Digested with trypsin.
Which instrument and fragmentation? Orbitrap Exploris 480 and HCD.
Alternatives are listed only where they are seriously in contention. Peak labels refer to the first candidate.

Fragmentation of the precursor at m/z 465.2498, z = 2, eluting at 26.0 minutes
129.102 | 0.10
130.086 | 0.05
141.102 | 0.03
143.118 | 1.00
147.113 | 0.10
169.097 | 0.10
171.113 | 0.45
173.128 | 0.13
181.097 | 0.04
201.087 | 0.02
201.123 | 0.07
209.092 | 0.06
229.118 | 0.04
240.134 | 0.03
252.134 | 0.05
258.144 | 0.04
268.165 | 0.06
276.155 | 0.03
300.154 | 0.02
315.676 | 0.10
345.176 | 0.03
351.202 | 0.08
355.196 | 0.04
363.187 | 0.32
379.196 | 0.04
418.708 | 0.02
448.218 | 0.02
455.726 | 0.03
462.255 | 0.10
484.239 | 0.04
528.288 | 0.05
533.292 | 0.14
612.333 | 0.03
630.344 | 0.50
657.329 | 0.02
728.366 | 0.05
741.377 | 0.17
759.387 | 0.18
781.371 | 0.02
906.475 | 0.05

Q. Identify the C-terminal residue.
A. K (lysine).

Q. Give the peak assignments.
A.
  147.113 y1
  276.155 y2
  363.187 y3
  462.255 y4
  533.292 y5
  630.344 y6
  315.676 y6(2+)
  759.387 y7
  171.113 b2
  300.154 b3
  129.102 y1-H2O
  130.086 y1-NH3
  258.144 y2-H2O
  345.176 y3-H2O
  612.333 y6-H2O
  741.377 y7-H2O
  379.196 b4-H2O
  143.118 a2
  141.102 PA-CO internal
  169.097 PA internal
  201.123 VE-CO internal
  229.118 VE internal
  268.165 PAV internal
  355.196 PAVS internal
  484.239 PAVSE internal

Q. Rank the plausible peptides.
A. AVEPAVSEK
Certainty: high
Alternatives: n/a